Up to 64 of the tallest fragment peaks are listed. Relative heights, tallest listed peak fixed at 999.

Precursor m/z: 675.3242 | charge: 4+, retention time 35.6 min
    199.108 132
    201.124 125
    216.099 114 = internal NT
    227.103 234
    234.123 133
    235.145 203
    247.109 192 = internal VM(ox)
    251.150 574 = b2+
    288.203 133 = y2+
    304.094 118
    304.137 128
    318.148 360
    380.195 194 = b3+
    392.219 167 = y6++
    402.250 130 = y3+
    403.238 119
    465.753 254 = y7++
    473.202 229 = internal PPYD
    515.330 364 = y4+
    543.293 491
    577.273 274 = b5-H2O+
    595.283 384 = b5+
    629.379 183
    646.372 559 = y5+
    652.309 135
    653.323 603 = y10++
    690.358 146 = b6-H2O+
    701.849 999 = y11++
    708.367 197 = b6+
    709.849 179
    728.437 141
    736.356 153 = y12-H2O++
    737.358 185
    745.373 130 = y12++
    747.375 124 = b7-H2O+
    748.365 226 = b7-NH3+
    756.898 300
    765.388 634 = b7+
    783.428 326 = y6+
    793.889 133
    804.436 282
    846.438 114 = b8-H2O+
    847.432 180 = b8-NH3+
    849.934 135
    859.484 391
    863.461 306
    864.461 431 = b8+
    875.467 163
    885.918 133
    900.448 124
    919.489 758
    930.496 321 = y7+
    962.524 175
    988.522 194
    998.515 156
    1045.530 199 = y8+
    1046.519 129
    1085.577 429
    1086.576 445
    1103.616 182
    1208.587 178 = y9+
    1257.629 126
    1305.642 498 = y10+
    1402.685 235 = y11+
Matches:
1. LHENTIGVM(ox)TN(-nh3)SPPYDFHMLNLR (prob. 70%)
Measured neutral mass: 2697.268 Da

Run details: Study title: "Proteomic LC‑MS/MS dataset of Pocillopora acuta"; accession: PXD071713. Sample origin: Pocillopora acuta. Sample details: material: whole larvae (pool of 10); time: stage 4 settler. Digestion of the proteins employed trypsin. Fragmentation was carried out by HCD, with Q Exactive HF as the instrument.